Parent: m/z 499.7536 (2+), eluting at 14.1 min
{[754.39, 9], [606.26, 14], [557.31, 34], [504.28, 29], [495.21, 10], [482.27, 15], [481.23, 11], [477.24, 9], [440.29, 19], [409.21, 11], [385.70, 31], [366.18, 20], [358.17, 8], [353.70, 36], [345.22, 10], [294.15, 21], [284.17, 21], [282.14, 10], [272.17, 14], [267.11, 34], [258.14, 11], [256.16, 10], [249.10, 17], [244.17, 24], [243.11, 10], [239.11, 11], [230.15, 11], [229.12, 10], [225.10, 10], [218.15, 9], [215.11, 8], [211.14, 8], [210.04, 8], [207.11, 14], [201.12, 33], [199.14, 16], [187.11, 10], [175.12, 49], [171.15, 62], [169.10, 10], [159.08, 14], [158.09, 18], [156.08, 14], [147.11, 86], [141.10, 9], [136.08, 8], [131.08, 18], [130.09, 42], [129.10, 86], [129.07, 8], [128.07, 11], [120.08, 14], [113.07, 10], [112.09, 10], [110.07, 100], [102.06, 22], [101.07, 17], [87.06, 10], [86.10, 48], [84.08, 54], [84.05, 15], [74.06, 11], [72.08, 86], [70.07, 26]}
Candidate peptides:
#1 VEHEPIM[+15.9949]K	0.98
Calculated monoisotopic mass: 997.4903 Da
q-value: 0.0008
Protein: Mitochondrial import inner membrane translocase subunit Tim21 (CELE_F32A11.1, O62198)
Residues: 98-105
Taxon: Caenorhabditis elegans
Peak identities: 70.07 imm P; 72.08 imm V; 84.05 imm E-H2O; 84.08 imm K-NH3; 86.10 imm L/I; 102.06 imm E; 110.07 imm H; 129.10 y1-H2O; 130.09 y1-NH3; 147.11 y1; 201.12 a2; 229.12 b2; 239.11 b4-H2O²⁺; 294.15 y2; 353.70 y6-CH4SO²⁺; 366.18 b3; 385.70 y6²⁺; 440.29 y4-CH4SO; 495.21 b4; 504.28 y4

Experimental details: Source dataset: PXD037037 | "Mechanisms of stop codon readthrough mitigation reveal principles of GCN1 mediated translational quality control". Organisms in this study: Caenorhabditis elegans and Homo sapiens. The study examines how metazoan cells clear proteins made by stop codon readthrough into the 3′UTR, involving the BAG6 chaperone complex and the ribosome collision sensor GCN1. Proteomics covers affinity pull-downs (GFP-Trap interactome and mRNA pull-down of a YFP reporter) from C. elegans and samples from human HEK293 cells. The digesting enzyme was trypsin. The mass spectrometer used was Q Exactive HF, with HCD as the fragmentation method.